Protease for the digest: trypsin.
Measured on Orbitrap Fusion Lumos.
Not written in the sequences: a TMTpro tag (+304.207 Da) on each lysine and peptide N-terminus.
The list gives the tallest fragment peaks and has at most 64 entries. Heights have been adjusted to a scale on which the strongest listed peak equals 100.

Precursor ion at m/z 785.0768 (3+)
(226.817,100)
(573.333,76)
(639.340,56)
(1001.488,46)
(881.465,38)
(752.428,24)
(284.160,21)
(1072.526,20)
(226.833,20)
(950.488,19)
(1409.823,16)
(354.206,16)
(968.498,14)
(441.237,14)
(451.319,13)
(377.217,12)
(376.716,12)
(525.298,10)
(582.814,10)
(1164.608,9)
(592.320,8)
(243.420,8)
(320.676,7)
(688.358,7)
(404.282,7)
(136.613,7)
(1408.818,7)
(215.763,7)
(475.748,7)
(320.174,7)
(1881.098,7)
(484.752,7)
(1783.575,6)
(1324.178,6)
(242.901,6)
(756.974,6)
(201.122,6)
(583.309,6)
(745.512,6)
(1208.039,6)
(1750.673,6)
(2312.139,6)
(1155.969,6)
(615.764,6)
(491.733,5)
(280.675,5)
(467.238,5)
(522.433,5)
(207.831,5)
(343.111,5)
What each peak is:
| m/z | ion |
|---|---|
| 573.333 | y5 |
| 688.358 | y6 +D |
| 1001.488 | y9 +PTD |
| 1072.526 | y10 +A |
| 525.298 | b2 +GY |
| 639.340 | b3 +N |
| 752.428 | b4 +I |
| 881.465 | b5 +E |
| 968.498 | b6 +S |
| 950.488 | b6-H2O |
| 1164.608 | b8-H2O |
| 201.122 | int(SL) |
Assignment: GYNIESLTVAPTDDPTLSR - firm, 99%
Formula: C96[13C]7H166N24[15N]2O36; Calculated monoisotopic mass: 2352.2134 Da; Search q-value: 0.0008; Precursor neutral mass: 2352.209 Da